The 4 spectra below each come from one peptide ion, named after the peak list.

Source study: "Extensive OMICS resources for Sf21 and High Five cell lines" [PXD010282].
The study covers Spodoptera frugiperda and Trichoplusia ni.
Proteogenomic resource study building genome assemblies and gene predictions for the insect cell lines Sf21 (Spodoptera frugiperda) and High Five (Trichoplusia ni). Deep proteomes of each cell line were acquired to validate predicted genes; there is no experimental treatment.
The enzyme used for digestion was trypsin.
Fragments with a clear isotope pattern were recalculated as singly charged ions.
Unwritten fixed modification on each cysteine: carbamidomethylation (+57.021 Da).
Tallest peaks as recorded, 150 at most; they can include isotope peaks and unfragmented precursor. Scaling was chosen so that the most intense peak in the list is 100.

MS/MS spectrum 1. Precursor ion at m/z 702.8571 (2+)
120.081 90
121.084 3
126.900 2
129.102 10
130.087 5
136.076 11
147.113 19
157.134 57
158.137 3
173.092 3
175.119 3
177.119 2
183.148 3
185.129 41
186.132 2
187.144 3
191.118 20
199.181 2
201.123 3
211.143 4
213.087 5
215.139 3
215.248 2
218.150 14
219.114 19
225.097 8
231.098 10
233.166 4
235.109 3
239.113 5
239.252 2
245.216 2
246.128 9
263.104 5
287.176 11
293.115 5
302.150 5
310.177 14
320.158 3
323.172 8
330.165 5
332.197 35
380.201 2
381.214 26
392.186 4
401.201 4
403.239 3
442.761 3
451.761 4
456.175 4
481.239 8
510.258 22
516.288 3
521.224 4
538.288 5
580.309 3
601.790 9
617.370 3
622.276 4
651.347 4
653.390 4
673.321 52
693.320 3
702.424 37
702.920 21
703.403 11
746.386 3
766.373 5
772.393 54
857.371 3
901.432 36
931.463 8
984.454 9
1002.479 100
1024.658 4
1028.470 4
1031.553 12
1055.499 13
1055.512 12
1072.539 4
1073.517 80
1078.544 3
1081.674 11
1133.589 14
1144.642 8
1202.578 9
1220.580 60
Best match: ALFATEVYEYAK
Estimated confidence: 99%
Next best: nothing close
Fragment assignments: 120.081 (F immonium) | 121.084 (F immonium M+1) | 129.102 (y1-H2O) | 130.087 (y1-NH3) | 136.076 (Y immonium) | 147.113 (y1) | 157.134 (a2) | 158.137 (a2 M+1) | 173.092 (internal AT) | 185.129 (b2) | 186.132 (b2 M+1) | 191.118 (internal FA-CO) | 201.123 (y2-NH3) | 213.087 (internal TE-H2O) | 218.150 (y2) | 219.114 (internal FA) | 231.098 (internal TE) | 235.109 (internal YA) | 293.115 (internal YE) | 330.165 (internal TEV) | 332.197 (b3) | 381.214 (y3) | 401.201 (internal ATEV) | 403.239 (b4) | 456.175 (internal YEY) | 510.258 (y4) | 521.224 (internal EVYE) | 601.790 (y10-H2O++) | 673.321 (y5) | 772.393 (y6) | 901.432 (y7) | 1002.479 (y8) | 1055.499 (y9-H2O) | 1073.517 (y9) | 1202.578 (y10-H2O) | 1220.580 (y10)

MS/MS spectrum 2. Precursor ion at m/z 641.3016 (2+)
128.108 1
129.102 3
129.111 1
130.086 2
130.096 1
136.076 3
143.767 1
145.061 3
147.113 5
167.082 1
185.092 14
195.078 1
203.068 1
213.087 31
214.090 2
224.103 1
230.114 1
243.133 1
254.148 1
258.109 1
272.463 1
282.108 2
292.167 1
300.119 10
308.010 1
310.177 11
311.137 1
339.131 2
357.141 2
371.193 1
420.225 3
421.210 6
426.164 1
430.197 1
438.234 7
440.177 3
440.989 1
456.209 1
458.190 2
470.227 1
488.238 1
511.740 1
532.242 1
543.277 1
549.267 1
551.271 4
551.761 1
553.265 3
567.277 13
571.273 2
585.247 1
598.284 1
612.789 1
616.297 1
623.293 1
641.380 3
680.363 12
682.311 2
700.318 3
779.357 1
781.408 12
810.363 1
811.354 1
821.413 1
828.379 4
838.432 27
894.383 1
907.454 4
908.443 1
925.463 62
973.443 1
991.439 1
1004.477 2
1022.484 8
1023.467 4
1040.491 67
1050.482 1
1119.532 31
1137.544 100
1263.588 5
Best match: GSPDSGTLEQYK
Estimated confidence: 99%
Next best: nothing close
Fragment assignments: 129.102 (y1-H2O) | 130.086 (y1-NH3) | 136.076 (Y immonium) | 145.061 (b2) | 147.113 (y1) | 167.082 (internal SP-H2O) | 185.092 (internal SP) | 203.068 (internal DS) | 213.087 (internal PD) | 214.090 (internal PD M+1) | 224.103 (b3-H2O) | 230.114 (internal EQ-CO) | 243.133 (internal LE) | 258.109 (internal EQ) | 282.108 (internal SPD-H2O) | 292.167 (y2-H2O) | 300.119 (internal SPD) | 310.177 (y2) | 339.131 (b4-H2O) | 357.141 (b4) | 371.193 (internal LEQ) | 420.225 (y3-H2O) | 421.210 (y3-NH3) | 426.164 (b5-H2O) | 438.234 (y3) | 458.190 (internal PDSGT) | 511.740 (y9-H2O++) | 549.267 (y4-H2O) | 567.277 (y4) | 571.273 (internal PDSGTL) | 612.789 (y11++) | 680.363 (y5) | 781.408 (y6) | 821.413 (y7-NH3) | 838.432 (y7) | 907.454 (y8-H2O) | 908.443 (y8-NH3) | 925.463 (y8) | 1022.484 (y9-H2O) | 1023.467 (y9-NH3) | 1040.491 (y9) | 1119.532 (y10-H2O) | 1137.544 (y10)

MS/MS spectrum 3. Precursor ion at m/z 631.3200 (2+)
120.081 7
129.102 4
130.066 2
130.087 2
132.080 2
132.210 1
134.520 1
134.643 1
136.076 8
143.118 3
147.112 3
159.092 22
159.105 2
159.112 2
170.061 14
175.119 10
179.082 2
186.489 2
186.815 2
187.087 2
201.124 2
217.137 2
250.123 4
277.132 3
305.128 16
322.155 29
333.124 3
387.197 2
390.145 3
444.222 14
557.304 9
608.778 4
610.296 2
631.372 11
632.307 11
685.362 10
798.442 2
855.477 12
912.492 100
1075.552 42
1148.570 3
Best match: WYGGIQLGPDR
Estimated confidence: 99%
Next best: nothing close
Fragment assignments: 136.076 (Y immonium) | 159.092 (W immonium) | 175.119 (y1) | 322.155 (a2) | 387.197 (y3) | 444.222 (y4) | 557.304 (y5) | 685.362 (y6) | 798.442 (y7) | 855.477 (y8) | 912.492 (y9) | 1075.552 (y10)

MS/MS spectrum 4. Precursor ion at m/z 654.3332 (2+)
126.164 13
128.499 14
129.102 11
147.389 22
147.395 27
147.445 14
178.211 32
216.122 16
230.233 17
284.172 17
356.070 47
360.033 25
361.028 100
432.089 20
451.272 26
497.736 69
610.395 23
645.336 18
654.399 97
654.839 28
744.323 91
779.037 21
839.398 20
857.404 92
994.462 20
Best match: VTLHISEDEHK
Estimated confidence: 90%
Next best: nothing close
Fragment assignments: 129.102 (y1-H2O) | 284.172 (y2) | 451.272 (b4) | 497.736 (y8++) | 645.336 (p-H2O++) | 744.323 (y6) | 839.398 (y7-H2O) | 857.404 (y7) | 994.462 (y8)